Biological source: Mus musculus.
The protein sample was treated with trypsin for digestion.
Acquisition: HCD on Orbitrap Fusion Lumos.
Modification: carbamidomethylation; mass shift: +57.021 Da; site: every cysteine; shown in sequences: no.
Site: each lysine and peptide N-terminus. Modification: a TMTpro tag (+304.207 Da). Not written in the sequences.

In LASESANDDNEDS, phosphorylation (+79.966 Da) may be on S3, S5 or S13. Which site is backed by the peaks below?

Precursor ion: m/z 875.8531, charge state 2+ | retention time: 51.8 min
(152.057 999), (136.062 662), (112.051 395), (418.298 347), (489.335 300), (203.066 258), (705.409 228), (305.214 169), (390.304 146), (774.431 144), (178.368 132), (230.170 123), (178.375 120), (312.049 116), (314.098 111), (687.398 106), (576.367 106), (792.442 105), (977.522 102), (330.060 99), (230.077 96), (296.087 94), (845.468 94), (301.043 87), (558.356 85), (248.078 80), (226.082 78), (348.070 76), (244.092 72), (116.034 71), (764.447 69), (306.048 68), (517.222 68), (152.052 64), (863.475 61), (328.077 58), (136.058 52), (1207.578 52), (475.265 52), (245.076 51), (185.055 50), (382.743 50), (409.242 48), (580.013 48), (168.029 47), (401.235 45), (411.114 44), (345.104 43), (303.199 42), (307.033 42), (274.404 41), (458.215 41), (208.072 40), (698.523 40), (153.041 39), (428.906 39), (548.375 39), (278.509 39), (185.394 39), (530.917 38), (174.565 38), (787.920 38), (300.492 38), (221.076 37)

y2 at 301.043, b5 at 792.442 and b7 at 977.522 can be matched with the modification on S13, but not with it on S5. With the modification on S13 there is a fit to b3 at 576.367, b4 at 705.409 and b5 at 792.442; with it on S3 there is not. The modification is placed on S13, which gives LASESANDDNEDS[+79.9663].

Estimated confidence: very strong, 99%
Matched peaks:
203.066: y2-H3PO4
301.043: y2
305.214: intact tag
345.104: internal NDD
390.304: a1
418.298: b1
489.335: b2
548.375: a3
558.356: b3-H2O
576.367: b3
687.398: b4-H2O
705.409: b4
764.447: a5
774.431: b5-H2O
792.442: b5
845.468: b6-H2O
863.475: b6
977.522: b7
1207.578: b9